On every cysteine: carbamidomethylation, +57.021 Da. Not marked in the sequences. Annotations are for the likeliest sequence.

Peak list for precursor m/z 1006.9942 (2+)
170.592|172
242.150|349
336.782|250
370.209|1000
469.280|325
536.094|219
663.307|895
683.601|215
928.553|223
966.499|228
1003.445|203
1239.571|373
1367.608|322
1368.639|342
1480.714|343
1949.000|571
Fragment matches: b2 at 242.150, b3 at 370.209, b4 at 469.280, y6 at 663.307, y11-CH4SO at 1239.571, y13-CH4SO at 1480.714
Sequence: LQQVLQM[Oxidation]ENHISSQADR, highly likely, 90%
Calculated mass: 2011.9745 Da
Share of listed intensity explained: 54%
Measured neutral mass: 2011.974 Da
Order taken from the database: L1-Q2, L5-I11, S12-R17

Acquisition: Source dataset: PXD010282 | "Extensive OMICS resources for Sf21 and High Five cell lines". Species in the dataset: Spodoptera frugiperda and Trichoplusia ni. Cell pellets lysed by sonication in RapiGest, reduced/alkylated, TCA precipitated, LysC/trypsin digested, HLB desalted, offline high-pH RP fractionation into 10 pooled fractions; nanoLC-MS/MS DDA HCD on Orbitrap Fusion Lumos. Enzymatic digestion was performed using trypsin. Peaks come from MaxQuant's processed lists, in which most multiply charged fragments are given as 1+.